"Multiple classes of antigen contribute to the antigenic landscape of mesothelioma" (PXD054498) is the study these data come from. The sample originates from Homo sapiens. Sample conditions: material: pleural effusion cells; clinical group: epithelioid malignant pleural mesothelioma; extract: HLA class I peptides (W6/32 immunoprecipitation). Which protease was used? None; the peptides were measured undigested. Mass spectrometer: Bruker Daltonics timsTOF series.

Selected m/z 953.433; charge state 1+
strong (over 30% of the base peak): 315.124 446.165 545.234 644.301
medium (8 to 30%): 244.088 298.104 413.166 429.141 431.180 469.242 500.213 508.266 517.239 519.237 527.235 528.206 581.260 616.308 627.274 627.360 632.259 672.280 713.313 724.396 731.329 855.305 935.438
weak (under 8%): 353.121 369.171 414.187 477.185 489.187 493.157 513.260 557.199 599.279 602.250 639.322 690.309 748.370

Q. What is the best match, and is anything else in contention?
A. NEAMVVSGF
Estimated probability: 0.99

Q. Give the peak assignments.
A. b2 = 244.09, b3 = 315.12, b4-NH3 = 429.14, b4 = 446.17, y5 = 508.27, a5 = 517.24, b5-H2O = 527.24, b5-NH3 = 528.21, b5 = 545.23, a6 = 616.31, b6-NH3 = 627.27, y6 = 639.32, b6 = 644.30, b7-H2O = 713.31, b7 = 731.33, precursor-H2O = 935.44